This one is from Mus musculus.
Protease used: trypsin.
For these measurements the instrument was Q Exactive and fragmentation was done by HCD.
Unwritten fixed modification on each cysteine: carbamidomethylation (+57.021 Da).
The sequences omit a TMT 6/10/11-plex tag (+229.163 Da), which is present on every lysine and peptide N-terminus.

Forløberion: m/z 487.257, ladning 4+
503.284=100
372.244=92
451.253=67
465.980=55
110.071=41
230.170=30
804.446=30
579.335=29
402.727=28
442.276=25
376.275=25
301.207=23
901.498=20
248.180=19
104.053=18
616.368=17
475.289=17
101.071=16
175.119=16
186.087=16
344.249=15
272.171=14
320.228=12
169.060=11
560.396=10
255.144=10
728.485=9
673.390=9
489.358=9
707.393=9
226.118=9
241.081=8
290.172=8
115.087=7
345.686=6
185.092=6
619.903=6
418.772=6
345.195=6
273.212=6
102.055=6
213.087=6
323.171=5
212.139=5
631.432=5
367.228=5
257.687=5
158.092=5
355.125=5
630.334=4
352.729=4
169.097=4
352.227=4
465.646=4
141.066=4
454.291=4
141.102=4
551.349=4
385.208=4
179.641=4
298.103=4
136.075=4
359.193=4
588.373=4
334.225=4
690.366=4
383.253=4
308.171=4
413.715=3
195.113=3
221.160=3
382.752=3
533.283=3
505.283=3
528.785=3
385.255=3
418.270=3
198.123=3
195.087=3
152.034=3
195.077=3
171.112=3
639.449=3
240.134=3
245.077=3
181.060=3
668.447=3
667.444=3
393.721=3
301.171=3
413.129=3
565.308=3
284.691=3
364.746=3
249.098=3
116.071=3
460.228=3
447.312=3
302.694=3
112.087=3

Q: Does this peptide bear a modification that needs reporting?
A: No modification to report.

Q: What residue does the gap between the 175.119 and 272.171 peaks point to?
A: A gap of 97.052 fits proline (P), residue mass 97.053.

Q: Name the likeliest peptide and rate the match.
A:
1. AAMLGQEDPPQHGLPR [secure]

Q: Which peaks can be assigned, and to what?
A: y1 (175.12) | y2 (272.17) | y3 (385.26) | y4 (442.28) | y5 (579.34) | y5²⁺ (290.17) | y6 (707.39) | y7 (804.45) | y7²⁺ (402.73) | y8 (901.50) | y8²⁺ (451.25) | y8³⁺ (301.17) | b1 (301.21) | b2 (372.24) | b3 (503.28) | b4 (616.37) | b5 (673.39) | y1-NH3 (158.09) | y2-NH3 (255.14) | y6-NH3 (690.37) | y6-NH3²⁺ (345.69) | a1 (273.21) | a2 (344.25) | a3 (475.29) | a4 (588.37) | int LG (171.11) | int DP-CO (185.09) | int GQ (186.09) | int HG (195.09) | int PP (195.11) | int PQ-CO (198.12) | int DP (213.09) | int PQ (226.12) | int ED (245.08) | int HGL (308.17) | int PPQ (323.17) | int PPQH (460.23) | int PQHGL (533.28) | int PPQHGL (630.33) | immonium Q (101.07) | immonium E (102.06) | immonium M (104.05) | immonium H (110.07) | immonium R-NH3 (112.09) | intact tag (230.17)

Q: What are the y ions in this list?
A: y1, y2, y3, y4, y5, y6, y7 and y8.

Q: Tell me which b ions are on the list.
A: b1, b2, b3, b4 and b5.